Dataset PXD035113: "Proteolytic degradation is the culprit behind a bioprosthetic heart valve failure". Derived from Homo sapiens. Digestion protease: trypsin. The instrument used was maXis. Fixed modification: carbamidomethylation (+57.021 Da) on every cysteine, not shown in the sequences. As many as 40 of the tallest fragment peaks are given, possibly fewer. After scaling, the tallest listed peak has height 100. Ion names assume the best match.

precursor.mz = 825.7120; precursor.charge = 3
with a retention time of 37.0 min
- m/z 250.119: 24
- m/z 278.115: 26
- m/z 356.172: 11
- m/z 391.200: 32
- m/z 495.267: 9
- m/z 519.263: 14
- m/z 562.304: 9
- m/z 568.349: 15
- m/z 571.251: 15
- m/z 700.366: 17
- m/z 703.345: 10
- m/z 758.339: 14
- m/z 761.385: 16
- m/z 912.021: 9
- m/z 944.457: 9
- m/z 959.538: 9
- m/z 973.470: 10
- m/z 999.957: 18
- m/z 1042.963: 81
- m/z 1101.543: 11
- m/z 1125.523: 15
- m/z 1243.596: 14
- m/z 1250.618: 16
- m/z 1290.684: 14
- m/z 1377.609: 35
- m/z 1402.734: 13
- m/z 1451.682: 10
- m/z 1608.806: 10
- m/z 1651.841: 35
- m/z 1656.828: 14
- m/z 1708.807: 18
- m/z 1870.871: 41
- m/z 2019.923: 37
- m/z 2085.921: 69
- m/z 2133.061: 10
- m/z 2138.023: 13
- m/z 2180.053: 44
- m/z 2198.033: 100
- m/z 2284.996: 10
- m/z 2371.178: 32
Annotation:
- y4, 519.263
- y11, 1377.609
- y17 2+, 1042.963
- y18 +I, 2198.033
- b2 +NY, 278.115
- b3 +I, 391.200
- b17-H2O, 2085.921
- a2, 250.119
Top candidate: NYISQYSEIAIQM(+15.99)MMHM(+15.99)QPK, unlikely, 25%; or NYISQYSEIAIQMM(+15.99)MHM(+15.99)QPK, unlikely, 20%; or NYISQYSEIAIQMMM(+15.99)HM(+15.99)QPK, unlikely, 5%